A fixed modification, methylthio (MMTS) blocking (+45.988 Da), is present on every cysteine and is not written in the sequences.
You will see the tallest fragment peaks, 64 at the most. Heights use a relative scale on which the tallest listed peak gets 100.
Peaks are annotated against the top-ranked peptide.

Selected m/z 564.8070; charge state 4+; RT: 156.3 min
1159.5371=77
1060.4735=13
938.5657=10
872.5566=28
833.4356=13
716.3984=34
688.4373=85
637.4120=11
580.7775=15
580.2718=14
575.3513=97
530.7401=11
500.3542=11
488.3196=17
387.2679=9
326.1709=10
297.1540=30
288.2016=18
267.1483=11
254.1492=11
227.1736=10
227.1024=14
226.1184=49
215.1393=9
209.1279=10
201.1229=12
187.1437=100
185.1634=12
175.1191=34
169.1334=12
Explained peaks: 175.12: y1 +R | 288.20: y2 +L | 488.32: y4 +SL | 575.35: y5 +S | 688.44: y6 +L | 872.56: y8 +AI | 1060.47: b8 | 530.74: b8^2 | 1159.54: b9 +V | 580.27: b9^2 | 201.12: int(LS) | 226.12: int(PQ) | 227.10: int(PE) | 227.17: int(IL) | 297.15: int(PQA) | 326.17: int(PEV) | 580.78: b9^2 13C
Top candidate: KFHEEYPEVPQAILSSLLR, 90%
PTMs: none | Molecular formula: C104H162N26O30 | Calculated monoisotopic mass: 2255.1950 Da | Error: +1.7 ppm | Explained intensity: 68% | Protein: Glutamate decarboxylase (GAD1, Q04792) | Organism: Saccharomyces cerevisiae

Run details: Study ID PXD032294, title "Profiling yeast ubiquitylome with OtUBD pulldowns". Derived from Saccharomyces cerevisiae. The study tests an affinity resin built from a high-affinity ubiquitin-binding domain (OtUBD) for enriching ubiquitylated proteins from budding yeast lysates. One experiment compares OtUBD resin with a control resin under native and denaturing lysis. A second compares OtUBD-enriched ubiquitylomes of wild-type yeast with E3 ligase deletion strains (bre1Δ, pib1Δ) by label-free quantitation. Conditions of this sample: material: whole cell lysate, affinity pulldown eluate; medium: YPD; time: mid-exponential phase. Proteins were cut into peptides with trypsin. Tandem mass spectra were obtained on Q Exactive.